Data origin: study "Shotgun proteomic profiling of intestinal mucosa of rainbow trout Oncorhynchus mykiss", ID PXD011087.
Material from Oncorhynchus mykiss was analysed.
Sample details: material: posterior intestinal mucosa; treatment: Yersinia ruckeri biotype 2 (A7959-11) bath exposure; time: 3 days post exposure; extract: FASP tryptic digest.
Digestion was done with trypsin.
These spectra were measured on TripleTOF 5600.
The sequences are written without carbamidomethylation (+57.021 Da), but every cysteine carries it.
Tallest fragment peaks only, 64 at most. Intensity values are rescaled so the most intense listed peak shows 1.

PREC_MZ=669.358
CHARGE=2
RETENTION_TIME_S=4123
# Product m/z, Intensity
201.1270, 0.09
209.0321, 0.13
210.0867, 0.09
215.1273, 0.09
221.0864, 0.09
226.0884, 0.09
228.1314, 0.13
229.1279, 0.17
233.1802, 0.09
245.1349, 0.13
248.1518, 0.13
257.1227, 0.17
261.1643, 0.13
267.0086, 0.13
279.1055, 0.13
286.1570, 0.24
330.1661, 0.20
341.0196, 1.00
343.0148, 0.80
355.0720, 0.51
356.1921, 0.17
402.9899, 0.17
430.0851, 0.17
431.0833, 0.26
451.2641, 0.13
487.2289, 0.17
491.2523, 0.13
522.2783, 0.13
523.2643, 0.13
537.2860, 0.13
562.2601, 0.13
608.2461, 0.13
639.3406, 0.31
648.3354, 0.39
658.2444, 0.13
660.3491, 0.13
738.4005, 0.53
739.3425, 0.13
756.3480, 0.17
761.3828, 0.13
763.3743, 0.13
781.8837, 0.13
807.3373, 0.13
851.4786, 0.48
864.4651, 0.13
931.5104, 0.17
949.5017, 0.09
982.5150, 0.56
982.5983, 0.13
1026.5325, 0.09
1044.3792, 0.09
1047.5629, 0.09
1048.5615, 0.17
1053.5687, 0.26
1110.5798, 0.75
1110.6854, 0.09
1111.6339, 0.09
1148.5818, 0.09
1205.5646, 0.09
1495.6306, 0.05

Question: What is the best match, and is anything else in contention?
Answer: {"GAVGAMLVYDITK": 0.99}

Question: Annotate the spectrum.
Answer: 228.13 b3, 330.17 int(DIT), 356.19 b5, 487.23 b6, 639.34 y5, 660.35 parent-H2O 2+, 738.40 y6, 851.48 y7, 982.52 y8, 1053.57 y9, 1110.58 y10

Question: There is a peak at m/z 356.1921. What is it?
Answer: Ion b5 is the peak at m/z 356.1921: the first 5 residues (GAVGA), charge 1+.